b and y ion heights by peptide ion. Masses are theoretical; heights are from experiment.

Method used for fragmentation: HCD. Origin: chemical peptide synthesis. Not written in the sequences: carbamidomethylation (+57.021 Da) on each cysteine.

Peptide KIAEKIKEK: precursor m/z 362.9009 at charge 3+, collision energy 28
147.113|21 <y1+>
276.155|22 <y2+>
323.218|10 <y5++>
404.250|32 <y3+>
423.258|80 <y7++>
442.266|14 <b4+>
470.795|23 <b8++>
479.800|100 <y8++>
517.334|35 <y4+>
645.429|29 <y5+>
774.472|24 <y6+>
845.509|24 <y7+>

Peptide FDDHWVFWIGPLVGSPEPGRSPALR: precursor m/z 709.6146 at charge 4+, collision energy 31
175.119|12 <y1+>
427.254|11 <y8++>
456.293|3 <y4+>
511.623|10 <y15+++>
515.188|4 <b4+>
530.630|1 <y16+++>
540.301|13 <y10++>
567.246|4 <b8++>
583.817|12 <y11++>
612.328|100 <y12++>
661.862|59 <y13++>
679.374|1 <y19+++>
701.268|8 <b5+>
718.404|26 <y14++>
766.931|51 <y15++>
795.442|78 <y16++>
800.336|15 <b6+>
835.412|1 <b14++>
851.984|8 <y17++>
853.500|3 <y8+>
947.405|18 <b7+>
1079.596|1 <y10+>
1133.484|15 <b8+>
1246.568|6 <b9+>
1303.589|5 <b10+>

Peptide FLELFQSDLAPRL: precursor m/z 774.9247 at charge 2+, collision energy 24
132.102|1 <y1+>
261.160|48 <b2+>
288.203|3 <y2+>
385.256|100 <y3+>
390.202|65 <b3+>
450.251|1 <y8++>
456.293|42 <y4+>
503.286|26 <b4+>
523.785|3 <y9++>
569.377|11 <y5+>
580.327|2 <y10++>
644.848|9 <y11++>
650.355|12 <b5+>
684.404|10 <y6+>
701.390|2 <y12++>
709.377|2 <b12++>
771.436|26 <y7+>
778.413|7 <b6+>
865.445|2 <b7+>
899.495|28 <y8+>
980.472|3 <b8+>
1046.563|32 <y9+>
1093.556|5 <b9+>
1159.647|15 <y10+>
1164.594|10 <b10+>
1261.646|1 <b11+>
1288.690|14 <y11+>
1401.774|1 <y12+>

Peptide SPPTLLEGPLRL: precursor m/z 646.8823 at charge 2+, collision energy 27
132.102|1 <y1+>
185.092|64 <b2+>
282.145|8 <b3+>
288.203|4 <y2+>
383.193|12 <b4+>
401.287|1 <y3+>
496.277|20 <b5+>
498.340|10 <y4+>
554.840|49 <y10++>
555.361|70 <y5+>
581.335|10 <b11++>
603.366|84 <y11++>
609.361|20 <b6+>
684.404|42 <y6+>
738.403|14 <b7+>
795.425|3 <b8+>
797.488|40 <y7+>
910.572|15 <y8+>
1005.562|1 <b10+>
1011.620|15 <y9+>
1108.672|100 <y10+>

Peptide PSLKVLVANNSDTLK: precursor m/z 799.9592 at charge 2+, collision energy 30
147.113|46 <y1+>
185.092|47 <b2+>
260.197|10 <y2+>
298.176|49 <b3+>
361.245|18 <y3+>
426.271|72 <b4+>
476.271|14 <y4+>
525.340|72 <b5+>
638.424|48 <b6+>
651.375|16 <y12++>
677.346|15 <y6+>
737.492|29 <b7+>
791.389|39 <y7+>
862.427|97 <y8+>
961.495|86 <y9+>
1074.579|100 <y10+>
1173.647|69 <y11+>
1301.742|13 <y12+>